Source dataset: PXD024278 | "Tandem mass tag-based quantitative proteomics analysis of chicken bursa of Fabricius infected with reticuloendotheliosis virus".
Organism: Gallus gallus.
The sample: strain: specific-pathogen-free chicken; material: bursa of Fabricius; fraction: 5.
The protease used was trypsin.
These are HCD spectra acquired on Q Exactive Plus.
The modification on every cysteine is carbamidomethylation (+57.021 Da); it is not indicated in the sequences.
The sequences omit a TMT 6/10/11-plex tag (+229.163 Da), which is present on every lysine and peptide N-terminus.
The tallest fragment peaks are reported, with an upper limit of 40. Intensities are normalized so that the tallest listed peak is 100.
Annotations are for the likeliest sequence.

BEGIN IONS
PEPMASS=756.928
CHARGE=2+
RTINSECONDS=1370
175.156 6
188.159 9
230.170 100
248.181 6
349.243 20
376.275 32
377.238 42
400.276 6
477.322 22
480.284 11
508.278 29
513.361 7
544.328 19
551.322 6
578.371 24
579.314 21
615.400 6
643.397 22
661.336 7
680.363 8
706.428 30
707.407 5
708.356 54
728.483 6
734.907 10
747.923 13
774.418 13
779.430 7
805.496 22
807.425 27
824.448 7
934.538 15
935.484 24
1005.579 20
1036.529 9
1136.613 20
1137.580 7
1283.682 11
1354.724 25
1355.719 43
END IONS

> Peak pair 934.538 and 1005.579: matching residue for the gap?
It works out to 71.041, which fits alanine (A) (residue mass 71.037).

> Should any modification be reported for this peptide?
No, there is none to report.

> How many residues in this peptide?
9 amino acid residues.

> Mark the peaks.
230.170 = intact tag | 708.356 = b4 | 377.238 = b1 | 376.275 = y1 | 706.428 = y4 | 508.278 = b2 | 807.425 = b5 | 578.371 = y3 | 935.484 = b6 | 805.496 = y5 | 477.322 = y2 | 579.314 = b3 | 1005.579 = y7 | 349.243 = a1 | 1136.613 = y8 | 934.538 = y6 | 747.923 = p-H2O++ | 480.284 = a2 | 1036.529 = b7 | 680.363 = a4 | 779.430 = a5 | 1137.580 = b8 | 551.322 = a3

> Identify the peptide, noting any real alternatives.
FMAEVQTTK, probability 0.99

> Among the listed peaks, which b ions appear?
b1, b2, b3, b4, b5, b6, b7 and b8.